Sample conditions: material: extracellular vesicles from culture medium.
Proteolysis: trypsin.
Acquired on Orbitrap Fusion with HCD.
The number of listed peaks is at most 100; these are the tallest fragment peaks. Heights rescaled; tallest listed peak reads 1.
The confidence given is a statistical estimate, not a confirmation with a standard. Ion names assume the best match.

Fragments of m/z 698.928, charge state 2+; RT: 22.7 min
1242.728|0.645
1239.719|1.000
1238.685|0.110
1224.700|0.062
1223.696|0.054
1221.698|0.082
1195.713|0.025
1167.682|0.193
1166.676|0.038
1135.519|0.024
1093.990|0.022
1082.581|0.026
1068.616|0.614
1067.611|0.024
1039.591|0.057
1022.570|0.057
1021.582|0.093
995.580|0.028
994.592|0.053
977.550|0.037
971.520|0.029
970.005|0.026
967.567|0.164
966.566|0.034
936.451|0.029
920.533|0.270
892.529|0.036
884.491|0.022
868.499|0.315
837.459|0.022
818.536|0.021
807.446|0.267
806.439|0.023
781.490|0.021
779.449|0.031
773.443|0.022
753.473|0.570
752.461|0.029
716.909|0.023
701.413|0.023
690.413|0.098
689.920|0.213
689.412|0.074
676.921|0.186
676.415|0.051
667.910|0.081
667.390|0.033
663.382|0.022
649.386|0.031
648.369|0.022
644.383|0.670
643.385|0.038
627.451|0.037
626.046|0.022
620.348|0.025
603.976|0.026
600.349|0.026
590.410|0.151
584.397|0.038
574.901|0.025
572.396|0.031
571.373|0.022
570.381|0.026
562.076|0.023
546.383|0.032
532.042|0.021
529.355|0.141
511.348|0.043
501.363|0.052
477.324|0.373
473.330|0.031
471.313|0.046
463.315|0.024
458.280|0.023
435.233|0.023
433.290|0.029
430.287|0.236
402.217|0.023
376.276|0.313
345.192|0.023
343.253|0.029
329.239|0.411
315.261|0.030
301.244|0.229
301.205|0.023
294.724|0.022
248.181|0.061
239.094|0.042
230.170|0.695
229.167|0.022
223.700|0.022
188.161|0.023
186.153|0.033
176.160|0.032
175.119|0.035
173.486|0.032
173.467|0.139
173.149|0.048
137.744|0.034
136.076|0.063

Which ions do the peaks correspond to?
- 376.276: y1 +K[+229.1629]
- 477.324: y2 +T
- 590.410: y3 +I
- 753.473: y4 +Y
- 868.499: y5 +D
- 967.567: y6 +V
- 1068.616: y7 +T
- 329.239: b1 +[+229.1629]-V
- 430.287: b2 +T
- 529.355: b3 +V
- 644.383: b4 +D
- 807.446: b5 +Y
- 920.533: b6 +I
- 1021.582: b7 +T
- 572.396: y3-H2O
- 511.348: b3-H2O
- 301.244: a1
- 501.363: a3
- 779.449: a5
- 689.920: p-H2O 2+
- 690.413: p-NH3 2+
- 136.076: imm Y
- 230.170: intact tag

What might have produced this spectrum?
1. [+229.1629]-VTVDYITK[+229.1629] | high

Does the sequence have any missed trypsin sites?
Zero.